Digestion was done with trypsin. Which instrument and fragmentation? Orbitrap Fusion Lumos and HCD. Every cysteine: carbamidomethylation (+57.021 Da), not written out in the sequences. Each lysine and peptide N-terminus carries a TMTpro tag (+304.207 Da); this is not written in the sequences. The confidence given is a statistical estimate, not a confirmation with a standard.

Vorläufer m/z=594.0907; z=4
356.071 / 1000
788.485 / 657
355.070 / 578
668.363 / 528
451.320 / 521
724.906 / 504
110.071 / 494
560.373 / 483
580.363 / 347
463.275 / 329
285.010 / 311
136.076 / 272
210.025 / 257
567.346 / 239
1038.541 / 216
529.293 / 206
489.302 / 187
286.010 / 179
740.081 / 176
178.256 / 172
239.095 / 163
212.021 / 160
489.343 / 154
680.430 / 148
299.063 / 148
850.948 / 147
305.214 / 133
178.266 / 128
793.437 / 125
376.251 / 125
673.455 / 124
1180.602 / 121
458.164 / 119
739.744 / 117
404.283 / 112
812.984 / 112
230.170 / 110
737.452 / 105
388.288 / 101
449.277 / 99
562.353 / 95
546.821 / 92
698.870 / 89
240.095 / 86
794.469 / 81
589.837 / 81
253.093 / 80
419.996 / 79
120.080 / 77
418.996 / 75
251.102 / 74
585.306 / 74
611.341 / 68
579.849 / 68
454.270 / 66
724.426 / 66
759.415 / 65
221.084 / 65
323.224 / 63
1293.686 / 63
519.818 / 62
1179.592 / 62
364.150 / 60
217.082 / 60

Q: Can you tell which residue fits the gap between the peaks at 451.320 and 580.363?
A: With a residue mass of 129.043, glutamate (E) matches the gap of 129.043.

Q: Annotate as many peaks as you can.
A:
110.071: immonium H
253.093: DH internal
305.214: tag ion
376.251: b1
451.320: y1
454.270: b6-H2O^2+
463.275: b6^2+
489.302: y5^2+
519.818: b7^2+
529.293: y10^3+
546.821: y6^2+
560.373: b3
562.353: y2-H2O
580.363: y2
589.837: precursor-NH3^4+
611.341: y7^2+
668.363: y8^2+
673.455: b4
698.870: b10^2+
724.906: y9^2+
788.485: b5
793.437: y10^2+
850.948: y11^2+

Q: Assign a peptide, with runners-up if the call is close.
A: ALAIDHLNEDQLREK
Confidence: confident, 99%